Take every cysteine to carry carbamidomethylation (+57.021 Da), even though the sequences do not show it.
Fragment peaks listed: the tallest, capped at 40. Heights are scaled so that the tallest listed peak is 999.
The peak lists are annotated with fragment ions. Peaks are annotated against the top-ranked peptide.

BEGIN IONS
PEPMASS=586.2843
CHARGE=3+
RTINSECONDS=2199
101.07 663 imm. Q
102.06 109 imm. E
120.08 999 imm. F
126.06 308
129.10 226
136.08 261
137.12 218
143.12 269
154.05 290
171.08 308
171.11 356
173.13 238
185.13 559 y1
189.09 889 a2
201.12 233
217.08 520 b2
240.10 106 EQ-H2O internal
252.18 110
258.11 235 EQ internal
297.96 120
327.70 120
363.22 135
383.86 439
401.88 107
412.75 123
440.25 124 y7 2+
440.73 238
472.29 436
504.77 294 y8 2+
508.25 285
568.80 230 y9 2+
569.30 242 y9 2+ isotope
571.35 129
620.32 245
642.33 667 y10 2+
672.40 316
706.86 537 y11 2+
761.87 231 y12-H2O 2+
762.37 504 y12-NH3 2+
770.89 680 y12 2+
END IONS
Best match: SEQEFQEQLESAR(+10.01)R(+10.01) [0.99]
Modified residues: a heavy SILAC label on R13 and a heavy SILAC label on R14
Precursor mass error: +1.1 ppm
Backbone bonds with an ion: 7 of 13
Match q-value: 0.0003
Precursor neutral mass: 1755.831 Da

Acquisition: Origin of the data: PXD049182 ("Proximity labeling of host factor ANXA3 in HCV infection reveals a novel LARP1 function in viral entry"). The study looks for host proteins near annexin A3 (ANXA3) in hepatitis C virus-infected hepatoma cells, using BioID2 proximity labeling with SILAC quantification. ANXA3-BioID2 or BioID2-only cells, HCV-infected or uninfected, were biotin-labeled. Sample conditions: organism: Homo sapiens; hepatitis C virus; strain: Huh7.5; material: cell lysate streptavidin pull-down; extract: biotinylated proteins, streptavidin enrichment, in-gel trypsin digest. Digestion: trypsin. Instrument: Q Exactive (fragmentation by HCD).